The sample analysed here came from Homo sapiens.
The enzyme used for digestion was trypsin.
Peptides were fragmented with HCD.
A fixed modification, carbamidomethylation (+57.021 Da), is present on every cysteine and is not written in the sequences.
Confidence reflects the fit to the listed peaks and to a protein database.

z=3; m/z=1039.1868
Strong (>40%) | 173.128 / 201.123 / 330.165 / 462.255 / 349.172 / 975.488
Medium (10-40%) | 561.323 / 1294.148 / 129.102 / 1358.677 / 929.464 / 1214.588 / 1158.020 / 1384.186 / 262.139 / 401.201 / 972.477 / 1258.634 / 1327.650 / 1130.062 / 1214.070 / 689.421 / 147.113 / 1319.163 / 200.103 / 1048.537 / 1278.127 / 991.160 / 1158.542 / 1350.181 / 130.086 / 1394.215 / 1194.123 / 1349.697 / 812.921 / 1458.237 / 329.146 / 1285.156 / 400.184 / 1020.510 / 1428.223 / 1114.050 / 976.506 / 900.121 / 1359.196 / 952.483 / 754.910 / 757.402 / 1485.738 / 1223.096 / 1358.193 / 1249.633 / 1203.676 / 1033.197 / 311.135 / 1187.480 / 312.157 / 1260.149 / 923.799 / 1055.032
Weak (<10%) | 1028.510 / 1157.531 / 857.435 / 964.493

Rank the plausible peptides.
SLEAQAEKYSQKEDRYEEEIKVLSDK [99%]

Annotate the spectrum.
147.113 [y1], 262.139 [y2], 349.172 [y3], 462.255 [y4], 561.323 [y5], 689.421 [y6], 754.910 [y12(2+)], 1048.537 [y17(2+)], 1130.062 [y18(2+)], 1194.123 [y19(2+)], 1258.634 [y20(2+)], 1294.148 [y21(2+)], 1358.193 [y22(2+)], 929.464 [y23(3+)], 1458.237 [y24(2+)], 972.477 [y24(3+)], 201.123 [b2], 330.165 [b3], 401.201 [b4], 857.435 [b8], 1020.510 [b9], 1157.531 [b19(2+)], 1214.070 [b20(2+)], 1278.127 [b21(2+)], 1327.650 [b22(2+)], 1384.186 [b23(2+)], 129.102 [y1-18], 130.086 [y1-17], 1249.633 [y20-18(2+)], 1285.156 [y21-18(2+)], 312.157 [b3-18], 1319.163 [b22-17(2+)], 173.128 [a2], 1033.197 [prec-18(3+)], 200.103 [AQ internal], 311.135 [EAQ-18 internal], 329.146 [EAQ internal], 400.184 [EAQA internal]